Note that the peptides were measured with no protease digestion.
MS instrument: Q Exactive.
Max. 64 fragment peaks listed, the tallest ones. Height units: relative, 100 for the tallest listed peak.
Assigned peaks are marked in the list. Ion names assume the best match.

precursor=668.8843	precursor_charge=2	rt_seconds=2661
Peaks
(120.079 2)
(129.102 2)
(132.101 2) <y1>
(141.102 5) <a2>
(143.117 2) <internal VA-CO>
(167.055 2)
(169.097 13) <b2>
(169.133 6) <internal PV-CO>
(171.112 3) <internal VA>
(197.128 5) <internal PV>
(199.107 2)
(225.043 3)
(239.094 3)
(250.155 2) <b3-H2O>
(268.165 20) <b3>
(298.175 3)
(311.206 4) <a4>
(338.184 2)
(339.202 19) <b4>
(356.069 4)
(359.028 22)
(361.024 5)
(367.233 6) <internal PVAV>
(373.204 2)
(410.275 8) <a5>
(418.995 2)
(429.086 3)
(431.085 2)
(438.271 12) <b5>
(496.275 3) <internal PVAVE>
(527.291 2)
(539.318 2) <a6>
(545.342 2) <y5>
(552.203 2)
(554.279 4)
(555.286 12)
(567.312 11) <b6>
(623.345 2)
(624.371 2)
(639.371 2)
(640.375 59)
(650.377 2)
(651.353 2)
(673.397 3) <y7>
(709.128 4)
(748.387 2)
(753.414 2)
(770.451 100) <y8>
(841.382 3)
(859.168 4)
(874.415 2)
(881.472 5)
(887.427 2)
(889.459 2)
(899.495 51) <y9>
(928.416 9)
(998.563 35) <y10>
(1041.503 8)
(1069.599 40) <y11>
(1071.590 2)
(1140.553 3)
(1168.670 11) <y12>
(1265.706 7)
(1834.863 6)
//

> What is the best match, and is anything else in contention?
APVAVEPGAAVRSL
Confidence: 0.99

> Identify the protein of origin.
Large ribosomal subunit protein bL36m (MRPL36, Q9P0J6), residues 38 to 51.

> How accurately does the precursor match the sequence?
A theoretical m/z of 668.8828 puts the error at +2.2 ppm.

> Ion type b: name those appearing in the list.
b2, b3, b4, b5 and b6.

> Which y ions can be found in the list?
y1, y5, y7, y8, y9, y10, y11 and y12.